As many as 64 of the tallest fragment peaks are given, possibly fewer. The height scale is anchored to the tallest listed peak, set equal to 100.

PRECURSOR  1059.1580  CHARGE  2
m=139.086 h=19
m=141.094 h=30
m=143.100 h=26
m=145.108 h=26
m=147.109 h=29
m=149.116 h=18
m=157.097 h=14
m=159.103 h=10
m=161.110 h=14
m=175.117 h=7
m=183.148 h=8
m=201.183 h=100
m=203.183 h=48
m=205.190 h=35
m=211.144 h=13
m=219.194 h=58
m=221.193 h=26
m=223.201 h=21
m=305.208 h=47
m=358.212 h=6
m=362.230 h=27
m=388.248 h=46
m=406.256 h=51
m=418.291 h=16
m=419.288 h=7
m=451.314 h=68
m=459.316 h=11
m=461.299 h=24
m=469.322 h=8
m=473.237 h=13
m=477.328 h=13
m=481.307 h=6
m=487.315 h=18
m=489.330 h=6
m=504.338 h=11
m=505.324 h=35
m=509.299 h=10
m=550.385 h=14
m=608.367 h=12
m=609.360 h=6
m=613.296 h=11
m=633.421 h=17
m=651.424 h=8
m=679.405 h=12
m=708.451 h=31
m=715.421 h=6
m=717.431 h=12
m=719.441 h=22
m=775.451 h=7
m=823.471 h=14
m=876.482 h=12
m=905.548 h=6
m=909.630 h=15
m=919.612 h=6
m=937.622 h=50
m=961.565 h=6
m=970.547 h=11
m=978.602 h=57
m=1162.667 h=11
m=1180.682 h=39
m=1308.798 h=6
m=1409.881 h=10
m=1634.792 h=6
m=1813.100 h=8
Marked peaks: 451.314 is y1 +K(+304.21); 550.385 is y2 +V; 651.424 is y3 +T; 708.451 is y4 +G; 823.471 is y5 +D; 970.547 is y6 +F; 1180.682 is y8 +PL; 406.256 is b1 +(+304.21)-T; 505.324 is b2 +V; 937.622 is b3 +K(+304.21); 633.421 is y3-H2O; 1162.667 is y8-H2O; 487.315 is b2-H2O; 919.612 is b3-H2O; 775.451 is b9-H2O++; 477.328 is a2; 909.630 is a3; 358.212 is int. PLF; 473.237 is int. PLFD; 305.208 is intact tag
Assignment: (+304.21)-TVK(+304.21)PLFDGTVK(+304.21), secure, 99%
Mods: an iTRAQ 8-plex tag on the N-terminus, an iTRAQ 8-plex tag on K3 and an iTRAQ 8-plex tag on K11 | Formula: C77[13C]21H165N22[15N]3O25 | Error: -0.5 ppm | Explained intensity: 35% | Backbone bonds with an ion: 9 of 10 | Order taken from the database: P4-L5

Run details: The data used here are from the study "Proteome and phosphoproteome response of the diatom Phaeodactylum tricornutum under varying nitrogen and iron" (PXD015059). Species: Phaeodactylum tricornutum. Sample details: material: cells. The protease here was trypsin. These spectra were measured on LTQ Orbitrap Velos.